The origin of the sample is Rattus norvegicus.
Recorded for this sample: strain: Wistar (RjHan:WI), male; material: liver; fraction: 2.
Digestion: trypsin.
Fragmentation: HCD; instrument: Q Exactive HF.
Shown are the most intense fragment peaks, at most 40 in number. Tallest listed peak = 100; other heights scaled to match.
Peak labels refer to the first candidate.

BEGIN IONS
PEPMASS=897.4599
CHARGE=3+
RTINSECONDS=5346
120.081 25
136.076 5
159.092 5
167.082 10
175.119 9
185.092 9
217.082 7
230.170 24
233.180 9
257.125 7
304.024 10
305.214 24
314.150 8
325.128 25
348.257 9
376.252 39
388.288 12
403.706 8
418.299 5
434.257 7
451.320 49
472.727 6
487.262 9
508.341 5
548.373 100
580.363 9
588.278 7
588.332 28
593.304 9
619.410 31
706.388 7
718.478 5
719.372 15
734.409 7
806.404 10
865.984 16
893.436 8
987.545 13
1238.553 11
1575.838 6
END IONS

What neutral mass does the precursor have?
The neutral mass is 2689.358 Da, from (m/z − 1.00728) × 3.

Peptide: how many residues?
20 residues long.

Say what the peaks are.
immonium F 120.08, int. PS-H2O 167.08, int. PS 185.09, int. SE 217.08, int. GAQ 257.13, cleaved tag 305.21, a1 348.26, b1 376.25, y1 451.32, y2 548.37, int. PSFGAQ 588.28, b3 588.33, y3 619.41, y4 718.48, b4 719.37, b5 806.40, b6 893.44, b9 1238.55

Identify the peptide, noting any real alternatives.
[+304.2071]-APDMSSSEEFPSFGAQVAPK[+304.2071]
How sure: 99%

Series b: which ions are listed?
b1, b3, b4, b5, b6 and b9.